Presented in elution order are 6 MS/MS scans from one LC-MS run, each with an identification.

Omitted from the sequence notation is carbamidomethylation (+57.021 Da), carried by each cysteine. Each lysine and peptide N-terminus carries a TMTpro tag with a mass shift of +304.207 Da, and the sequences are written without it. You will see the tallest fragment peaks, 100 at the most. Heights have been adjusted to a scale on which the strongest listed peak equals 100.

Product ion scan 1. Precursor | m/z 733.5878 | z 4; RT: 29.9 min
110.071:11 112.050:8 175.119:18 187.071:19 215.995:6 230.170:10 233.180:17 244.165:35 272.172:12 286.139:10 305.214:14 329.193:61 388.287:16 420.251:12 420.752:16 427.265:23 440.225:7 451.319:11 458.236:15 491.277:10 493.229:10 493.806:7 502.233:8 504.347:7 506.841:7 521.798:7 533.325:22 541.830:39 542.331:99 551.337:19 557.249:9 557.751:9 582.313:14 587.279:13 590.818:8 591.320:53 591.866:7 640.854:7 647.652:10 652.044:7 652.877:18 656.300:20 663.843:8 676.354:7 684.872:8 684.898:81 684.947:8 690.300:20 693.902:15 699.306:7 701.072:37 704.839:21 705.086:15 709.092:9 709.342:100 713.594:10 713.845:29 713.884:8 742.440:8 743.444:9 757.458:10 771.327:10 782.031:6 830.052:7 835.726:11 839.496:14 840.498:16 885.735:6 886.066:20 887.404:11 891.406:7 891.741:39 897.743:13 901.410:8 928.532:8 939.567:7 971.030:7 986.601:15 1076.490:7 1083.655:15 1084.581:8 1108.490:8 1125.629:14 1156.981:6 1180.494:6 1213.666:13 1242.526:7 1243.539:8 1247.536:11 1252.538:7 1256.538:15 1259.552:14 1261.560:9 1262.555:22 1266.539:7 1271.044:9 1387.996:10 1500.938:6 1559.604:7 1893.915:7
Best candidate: GESAEDKEHEEGRDS(ph)EEGPR (probable)
Fragment ions:
y3 329.19
y6-H3PO4 656.30
y12-H3PO4 2+ 690.30
y1 175.12
y4 458.24
whole tag 305.21
y5 587.28
y2 272.17
imm(H) 110.07
y7-H3PO4 771.33
b2 491.28
y10-H3PO4 2+ isotope 557.75
precursor-H3PO4 4+ 709.09
y10-H3PO4 2+ 557.25
y11-H3PO4 isotope 1243.54
y4-H2O 440.23
y11-H3PO4 1242.53

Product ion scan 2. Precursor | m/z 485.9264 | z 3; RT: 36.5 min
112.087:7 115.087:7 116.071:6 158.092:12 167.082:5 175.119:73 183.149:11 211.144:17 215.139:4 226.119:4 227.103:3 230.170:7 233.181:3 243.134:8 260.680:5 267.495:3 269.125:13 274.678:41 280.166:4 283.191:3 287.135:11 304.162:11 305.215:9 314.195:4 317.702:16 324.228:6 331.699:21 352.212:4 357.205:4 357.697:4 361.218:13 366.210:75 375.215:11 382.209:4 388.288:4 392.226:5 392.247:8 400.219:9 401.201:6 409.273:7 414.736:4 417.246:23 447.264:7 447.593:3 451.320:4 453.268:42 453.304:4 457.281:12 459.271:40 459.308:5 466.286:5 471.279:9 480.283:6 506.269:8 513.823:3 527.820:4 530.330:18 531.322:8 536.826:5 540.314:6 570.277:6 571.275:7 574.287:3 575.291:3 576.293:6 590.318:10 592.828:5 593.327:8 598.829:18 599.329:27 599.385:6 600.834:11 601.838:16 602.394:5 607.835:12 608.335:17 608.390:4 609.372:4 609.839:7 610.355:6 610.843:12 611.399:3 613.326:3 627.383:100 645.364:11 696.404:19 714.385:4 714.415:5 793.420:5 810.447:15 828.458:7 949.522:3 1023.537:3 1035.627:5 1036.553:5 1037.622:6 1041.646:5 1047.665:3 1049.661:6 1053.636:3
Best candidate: SRNS(ph)PLLER (confident)
Fragment ions:
y5 627.38
b4-H3PO4 2+ 366.21
y1 175.12
precursor-H3PO4 3+ 453.27
b2 2+ 274.68
y3 417.25
b3 2+ 331.70
y6-H3PO4 696.40
y4 530.33
int(PL) 211.14
y7-H3PO4 810.45
y1-NH3 158.09
int(PL-CO) 183.15
y2-NH3 287.14
b3-NH3 645.36
y2 304.16
whole tag 305.22
b6-H3PO4 2+ 471.28
y3-NH3 400.22
b1 392.25
b2-NH3 531.32
int(LE) 243.13
imm(R-NH3) 112.09
b5-H3PO4 828.46
int(PLL) 324.23
y5-NH3 610.36
y5 2+ 314.20
y5-H2O 609.37
b5-H3PO4 2+ 414.74
b7-H3PO4 2+ 527.82
int(LE-CO) 215.14

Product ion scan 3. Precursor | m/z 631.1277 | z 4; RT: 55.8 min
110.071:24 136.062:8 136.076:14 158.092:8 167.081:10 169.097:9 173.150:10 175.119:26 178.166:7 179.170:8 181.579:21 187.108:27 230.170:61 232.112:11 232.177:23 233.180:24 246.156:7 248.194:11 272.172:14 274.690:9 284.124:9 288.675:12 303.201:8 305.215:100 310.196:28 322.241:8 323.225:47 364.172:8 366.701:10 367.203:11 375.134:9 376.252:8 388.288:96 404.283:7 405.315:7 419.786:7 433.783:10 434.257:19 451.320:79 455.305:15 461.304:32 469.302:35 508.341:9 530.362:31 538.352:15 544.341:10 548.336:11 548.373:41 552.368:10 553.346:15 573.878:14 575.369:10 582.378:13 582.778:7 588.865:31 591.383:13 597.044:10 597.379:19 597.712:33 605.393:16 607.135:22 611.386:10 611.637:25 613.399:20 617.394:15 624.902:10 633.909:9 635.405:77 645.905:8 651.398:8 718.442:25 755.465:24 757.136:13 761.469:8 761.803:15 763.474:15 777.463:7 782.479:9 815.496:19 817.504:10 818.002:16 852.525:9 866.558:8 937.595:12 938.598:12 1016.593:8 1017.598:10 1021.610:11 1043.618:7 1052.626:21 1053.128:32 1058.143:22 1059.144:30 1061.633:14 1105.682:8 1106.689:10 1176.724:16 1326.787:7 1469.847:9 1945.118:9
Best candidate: EKAPAAPKT(ph)PSK (confident)
Fragment ions:
whole tag 305.22
y1 451.32
y3 635.41
b3 2+ 469.30
b6 2+ 588.87
y4-H3PO4 718.44
b1 434.26
b6 1176.72
y2 538.35
y3-H2O 617.39
b5 2+ 553.35
b3 isotope 938.60
b3 937.60
b5 isotope 1106.69
b5-H2O 2+ 544.34
b2 2+ 433.78
y8-H2O 1469.85
b5 1105.68
b2 866.56

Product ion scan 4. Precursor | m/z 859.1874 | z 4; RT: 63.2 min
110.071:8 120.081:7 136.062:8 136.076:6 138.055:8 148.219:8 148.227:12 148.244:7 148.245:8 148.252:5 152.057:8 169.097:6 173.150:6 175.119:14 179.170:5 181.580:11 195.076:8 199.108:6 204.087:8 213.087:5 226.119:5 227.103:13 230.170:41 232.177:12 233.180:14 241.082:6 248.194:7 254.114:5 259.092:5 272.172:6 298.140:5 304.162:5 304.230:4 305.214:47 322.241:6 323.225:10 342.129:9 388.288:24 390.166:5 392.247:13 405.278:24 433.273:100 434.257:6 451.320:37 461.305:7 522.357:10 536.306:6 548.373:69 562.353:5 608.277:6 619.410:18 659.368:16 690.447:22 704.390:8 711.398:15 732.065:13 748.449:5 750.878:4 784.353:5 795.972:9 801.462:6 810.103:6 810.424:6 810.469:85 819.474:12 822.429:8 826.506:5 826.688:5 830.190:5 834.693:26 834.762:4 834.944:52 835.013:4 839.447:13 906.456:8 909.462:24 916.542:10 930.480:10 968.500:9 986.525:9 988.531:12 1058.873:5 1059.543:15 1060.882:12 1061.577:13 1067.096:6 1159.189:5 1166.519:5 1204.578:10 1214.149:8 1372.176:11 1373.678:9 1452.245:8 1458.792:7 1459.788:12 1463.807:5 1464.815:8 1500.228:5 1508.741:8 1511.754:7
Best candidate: QPEYSPES(ph)PRCQPKPSEEAPK (probable)
Fragment ions:
b1 433.27
y2 548.37
precursor-H3PO4 4+ isotope 834.94
whole tag 305.21
y1 451.32
precursor-H3PO4 4+ 834.69
a1 405.28
b5 909.46
y3 619.41
b3 659.37
y13 3+ 711.40
y7 1061.58
b8-H3PO4 1204.58
y9 2+ 795.97
b4 822.43
y16-H3PO4 2+ 1214.15
y20-H3PO4 2+ 1452.25
imm(Y) 136.08
int(EAP) 298.14
y4 748.45
int(PEY) 390.17

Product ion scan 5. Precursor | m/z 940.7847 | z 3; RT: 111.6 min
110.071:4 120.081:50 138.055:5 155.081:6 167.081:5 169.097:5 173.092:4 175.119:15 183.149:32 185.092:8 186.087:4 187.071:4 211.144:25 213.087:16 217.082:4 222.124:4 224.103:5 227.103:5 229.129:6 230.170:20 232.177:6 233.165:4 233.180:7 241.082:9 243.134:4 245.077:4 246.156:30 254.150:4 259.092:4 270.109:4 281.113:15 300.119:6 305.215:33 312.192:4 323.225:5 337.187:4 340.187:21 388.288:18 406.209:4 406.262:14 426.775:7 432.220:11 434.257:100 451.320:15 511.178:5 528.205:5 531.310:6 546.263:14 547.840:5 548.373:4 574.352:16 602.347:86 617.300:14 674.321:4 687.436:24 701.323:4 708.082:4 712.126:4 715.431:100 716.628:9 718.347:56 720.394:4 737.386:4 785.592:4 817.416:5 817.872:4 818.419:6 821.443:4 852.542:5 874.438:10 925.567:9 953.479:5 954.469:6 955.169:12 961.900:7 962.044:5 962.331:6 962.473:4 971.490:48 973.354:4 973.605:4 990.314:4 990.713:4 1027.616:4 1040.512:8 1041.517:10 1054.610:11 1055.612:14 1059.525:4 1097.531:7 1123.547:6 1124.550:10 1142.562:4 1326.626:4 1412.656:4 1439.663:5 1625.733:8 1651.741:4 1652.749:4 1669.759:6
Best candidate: EPALPLEPDSGGNTS(ph)PGVTANGEAR (probable)
Fragment ions:
b1 434.26
b4 715.43
b3 602.35
y7 718.35
y10 971.49
whole tag 305.22
int(LP-CO) 183.15
y2 246.16
int(LP) 211.14
a4 687.44
int(PLE) 340.19
a3 574.35
int(PD) 213.09
y1 175.12
a1 406.26
y5 546.26
y6 617.30
b7 isotope 1055.61
b7 1054.61
y4 432.22
y9 874.44
y11-H3PO4 isotope 1041.52
b6 925.57
int(PD-CO) 185.09
y11-H3PO4 1040.51
int(PDS) 300.12
y10-NH3 954.47
b2 531.31
int(PG) 155.08
y2-NH3 229.13
int(EP) 227.10
int(PDSGGN) 528.21
y10-H2O 953.48
int(PA) 169.10
y8 817.42
int(LE) 243.13
int(GE) 187.07
int(TA) 173.09
int(AN) 186.09
y7-NH3 701.32
int(PGV) 254.15

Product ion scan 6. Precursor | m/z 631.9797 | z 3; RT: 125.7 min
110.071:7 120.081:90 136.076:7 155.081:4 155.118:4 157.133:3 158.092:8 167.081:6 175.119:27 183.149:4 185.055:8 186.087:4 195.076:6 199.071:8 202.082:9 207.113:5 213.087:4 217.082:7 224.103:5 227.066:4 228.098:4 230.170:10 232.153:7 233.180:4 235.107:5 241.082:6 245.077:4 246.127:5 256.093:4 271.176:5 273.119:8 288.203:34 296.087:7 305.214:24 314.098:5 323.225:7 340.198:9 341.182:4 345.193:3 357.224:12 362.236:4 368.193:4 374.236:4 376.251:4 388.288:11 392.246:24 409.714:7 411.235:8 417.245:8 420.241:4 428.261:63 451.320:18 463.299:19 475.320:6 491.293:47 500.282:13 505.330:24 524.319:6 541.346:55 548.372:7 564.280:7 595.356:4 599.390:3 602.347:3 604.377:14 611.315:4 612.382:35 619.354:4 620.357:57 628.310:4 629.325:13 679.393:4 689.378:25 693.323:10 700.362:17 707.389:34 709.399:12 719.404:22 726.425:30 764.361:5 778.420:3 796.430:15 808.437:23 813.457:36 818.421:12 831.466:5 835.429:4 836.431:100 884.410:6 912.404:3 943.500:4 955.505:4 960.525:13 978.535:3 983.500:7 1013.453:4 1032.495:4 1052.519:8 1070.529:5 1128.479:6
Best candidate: SIDSEFSNAIAS(ph)IR (confident)
Fragment ions:
b5 836.43
imm(F) 120.08
y4-H3PO4 428.26
b3 620.36
y5-H3PO4 541.35
y8-H3PO4 813.46
y6-H3PO4 612.38
b4 707.39
y2 288.20
y7-H3PO4 726.43
y1 175.12
b4-H2O 689.38
b1 392.25
whole tag 305.21
b2 505.33
a5 808.44
y9-H3PO4 960.53
y3-H3PO4 357.22
b5-H2O 818.42
int(SN) 202.08
y1-NH3 158.09
int(SNA) 273.12
int(SE-H2O) 199.07
b7-H2O 1052.52
b6 983.50
int(SE) 217.08
b7 1070.53
y2-NH3 271.18
int(FS) 235.11
int(FS-CO) 207.11
a4 679.39
a6 955.51
int(NA) 186.09
b3-H2O 602.35

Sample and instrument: Organism: Homo sapiens. Sample conditions: material: cortical organoids. The protein sample was treated with trypsin for digestion. Instrument and fragmentation method: Orbitrap Fusion Lumos, HCD.